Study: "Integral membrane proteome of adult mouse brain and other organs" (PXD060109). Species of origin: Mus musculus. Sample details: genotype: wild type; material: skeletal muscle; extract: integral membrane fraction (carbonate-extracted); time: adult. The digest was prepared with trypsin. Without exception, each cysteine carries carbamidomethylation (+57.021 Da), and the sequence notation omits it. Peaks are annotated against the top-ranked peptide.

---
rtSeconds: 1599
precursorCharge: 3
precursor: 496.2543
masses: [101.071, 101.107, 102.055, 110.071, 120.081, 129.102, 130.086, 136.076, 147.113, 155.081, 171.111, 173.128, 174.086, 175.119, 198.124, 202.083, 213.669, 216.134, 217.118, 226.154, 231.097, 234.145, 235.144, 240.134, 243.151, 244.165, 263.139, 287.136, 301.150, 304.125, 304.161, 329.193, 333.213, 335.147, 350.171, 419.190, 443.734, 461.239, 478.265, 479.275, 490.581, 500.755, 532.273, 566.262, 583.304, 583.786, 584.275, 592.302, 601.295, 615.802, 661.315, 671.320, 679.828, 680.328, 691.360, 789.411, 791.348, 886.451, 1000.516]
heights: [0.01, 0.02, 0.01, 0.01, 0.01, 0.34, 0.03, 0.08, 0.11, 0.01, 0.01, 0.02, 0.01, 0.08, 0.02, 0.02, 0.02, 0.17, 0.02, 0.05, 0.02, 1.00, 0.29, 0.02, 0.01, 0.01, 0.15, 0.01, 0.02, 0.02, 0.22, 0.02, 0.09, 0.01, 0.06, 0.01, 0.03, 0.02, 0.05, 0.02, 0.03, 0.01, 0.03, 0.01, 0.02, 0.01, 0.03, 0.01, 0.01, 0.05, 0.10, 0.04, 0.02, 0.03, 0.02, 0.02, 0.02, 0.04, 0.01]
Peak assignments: immonium Q (101.071) | a1 (101.107) | immonium E (102.055) | b2-H2O(2+) (120.081) | y1 (175.119) | b2-NH3 (240.134) | y2-NH3 (287.136) | b5(2+) (301.150) | y2 (304.161) | y3 (419.190) | y7(2+) (443.734) | parent-NH3(3+) (490.581) | y8(2+) (500.755) | y4 (532.273) | b10-NH3(2+) (583.786) | b10(2+) (592.302) | b5 (601.295) | y10(2+) (615.802) | y5 (661.315) | y11-NH3(2+) (671.320) | y11(2+) (679.828) | y11(2+) 13C (680.328) | y6 (789.411)
Candidates:
1. KQTENPKELDER, 0.99
PTMs: none; Elemental formula: C61H103N19O24; Explained intensity: 22%; Bonds covered: 10 of 11; Source protein: Dystrophin (Dmd, P11531); Residues the ladder does not order: T3-E4